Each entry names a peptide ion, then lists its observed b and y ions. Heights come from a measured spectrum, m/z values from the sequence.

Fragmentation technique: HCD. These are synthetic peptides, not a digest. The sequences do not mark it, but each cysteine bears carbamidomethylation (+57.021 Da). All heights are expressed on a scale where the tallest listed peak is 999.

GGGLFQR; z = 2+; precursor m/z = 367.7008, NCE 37
115.050 218 b2
172.072 124 b3
175.119 553 y1
282.169 5 y4++
303.178 314 y2
450.246 999 y3
563.330 85 y4
620.352 107 y5
677.373 7 y6

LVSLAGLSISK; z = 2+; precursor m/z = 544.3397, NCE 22
147.113 56 y1
213.160 755 b2
234.145 40 y2
300.192 119 b3
413.276 266 b4
434.261 57 y4
438.263 71 y9++
484.313 81 b5
487.798 89 y10++
604.366 315 y6
675.404 306 y7
788.488 71 y8
875.520 999 y9
974.588 39 y10

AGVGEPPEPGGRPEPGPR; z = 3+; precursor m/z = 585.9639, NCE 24
228.134 42 b3
285.156 26 b4
414.198 104 b5
426.246 19 y4
510.273 51 y10++
511.251 4 b6
574.794 5 y11++
623.320 71 y12++
671.847 999 y13++
736.368 58 y14++
737.346 7 b8
764.879 312 y15++
814.413 6 y16++

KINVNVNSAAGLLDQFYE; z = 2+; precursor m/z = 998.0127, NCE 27
148.060 92 y1
242.186 61 b2
311.124 634 y2
356.229 71 b3
455.298 246 b4
458.192 279 y3
506.283 42 b10++
534.793 230 b11++
569.341 75 b5
586.251 130 y4
591.336 342 b12++
647.878 149 b13++
668.409 356 b6
701.278 83 y5
705.391 228 b14++
769.420 212 b15++
782.452 169 b7
814.362 113 y6
842.954 999 b16++
869.484 158 b8
924.486 181 b17++
940.521 363 b9
984.467 137 y8
1011.558 457 b10
1055.504 128 y9
1068.580 263 b11
1181.664 467 b12
1294.748 271 b13
1327.616 95 y12
1409.775 122 b14
1537.833 93 b15

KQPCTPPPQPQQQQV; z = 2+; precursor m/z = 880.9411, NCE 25
246.145 129 y2
257.161 132 b2
374.203 153 y3
502.262 105 y4
514.244 77 b4
615.292 910 b5
630.314 39 b11++
630.321 39 y5
694.343 132 b12++
712.345 101 b6
727.373 843 y6
758.372 431 b13++
809.397 67 b7
822.402 753 b14++
855.432 16 y7
952.485 113 y8
1034.509 949 b9
1049.537 190 y9
1146.590 999 y10
1247.638 47 y11
1259.620 183 b11
1387.679 167 b12
1504.721 97 y13
1515.737 57 b13

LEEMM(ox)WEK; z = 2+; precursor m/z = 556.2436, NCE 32
147.113 258 y1
243.134 789 b2
276.155 160 y2
370.659 34 y5++
372.177 117 b3
435.180 17 y6++
462.235 233 y3
503.217 40 b4
609.270 134 y4
740.311 274 y5
869.353 999 y6
998.396 539 y7

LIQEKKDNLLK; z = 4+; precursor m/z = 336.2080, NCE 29
147.113 999 y1
227.175 104 b2
260.197 481 y2
373.281 110 y3
410.247 521 y10+++
429.774 195 y7++
487.324 138 y4
494.295 268 y8++
541.814 146 b9++
558.325 473 y9++
602.351 250 y5
730.446 301 y6
858.541 143 y7
969.536 76 b8

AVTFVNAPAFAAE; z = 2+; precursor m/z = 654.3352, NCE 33
148.060 999 y1
171.113 226 b2
219.098 841 y2
272.160 211 b3
290.135 75 y3
419.229 172 b4
437.203 82 y4
518.297 107 b5
605.293 390 y6
632.340 80 b6
676.330 58 y7
703.377 435 b7
800.430 31 b8
871.467 280 b9
1018.536 133 b10
1089.573 46 b11

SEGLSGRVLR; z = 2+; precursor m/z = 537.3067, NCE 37
175.119 924 y1
217.082 501 b2
274.103 719 b3
288.203 75 y2
300.701 42 y5++
344.217 31 y6++
387.271 121 y3
400.759 33 y7++
429.269 999 y8++
474.219 46 b5
493.791 101 y9++
600.394 35 y5
786.410 143 b8
857.532 87 y8
899.495 201 b9